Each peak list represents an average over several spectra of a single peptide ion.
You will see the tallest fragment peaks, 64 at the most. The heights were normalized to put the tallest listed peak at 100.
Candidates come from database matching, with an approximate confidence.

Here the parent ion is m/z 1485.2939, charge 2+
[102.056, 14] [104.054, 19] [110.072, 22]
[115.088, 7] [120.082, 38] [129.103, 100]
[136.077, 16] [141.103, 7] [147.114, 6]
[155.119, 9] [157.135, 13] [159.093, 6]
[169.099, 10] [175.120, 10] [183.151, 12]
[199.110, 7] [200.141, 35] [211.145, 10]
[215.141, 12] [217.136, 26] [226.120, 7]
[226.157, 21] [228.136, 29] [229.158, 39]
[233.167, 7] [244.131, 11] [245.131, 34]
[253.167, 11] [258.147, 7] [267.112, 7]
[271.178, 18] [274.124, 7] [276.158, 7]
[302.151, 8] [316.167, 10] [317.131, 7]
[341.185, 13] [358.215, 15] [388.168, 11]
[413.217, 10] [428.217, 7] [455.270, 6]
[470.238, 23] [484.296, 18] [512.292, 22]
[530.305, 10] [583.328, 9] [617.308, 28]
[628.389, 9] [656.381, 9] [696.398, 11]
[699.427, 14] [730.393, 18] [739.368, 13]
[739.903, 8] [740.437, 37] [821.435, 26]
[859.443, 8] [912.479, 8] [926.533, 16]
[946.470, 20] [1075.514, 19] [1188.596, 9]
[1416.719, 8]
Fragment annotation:
| m/z | ion |
|---|---|
| 147.114 | y1 |
| 276.158 | y2 |
| 413.217 | y3 |
| 470.238 | y4 |
| 617.308 | y5 |
| 730.393 | y6 |
| 859.443 | y7 |
| 946.470 | y8 |
| 1075.514 | y9 |
| 1188.596 | y10 |
| 1416.719 | y12 |
| 821.435 | y14++ |
| 200.141 | b2 |
| 271.178 | b3 |
| 628.389 | b6 |
| 699.427 | b7 |
| 129.103 | y1-H2O |
| 258.147 | y2-H2O |
| 253.167 | b3-H2O |
| 316.167 | int APF |
| 341.185 | int PKD |
| 358.215 | int PFI |
| 656.381 | int PFIALN |
| 696.398 | int PKDLIE |
| 102.056 | Imm-E |
| 104.054 | Imm-M |
| 110.072 | Imm-H |
| 120.082 | Imm-F |
Likeliest peptide: AKAPFIALNM[+15.9949]AAIPKDLIESELFGHEK
Est. probability: 0.98
Elemental formula: C136H217N33O39S | Theoretical neutral mass: 2968.5732 Da | Share of listed intensity explained: 52% | Bonds covered: 16 of 26 | From protein: DNA-binding transcriptional regulator NtrC (glnG, P0AFB8) | Protein's organism: Escherichia coli | Order not fixed by the main ion series: A1-K2, P4-I6, L8-I13, P14-K15, D16-L17

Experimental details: The sample is from Escherichia coli. Fragmentation | HCD.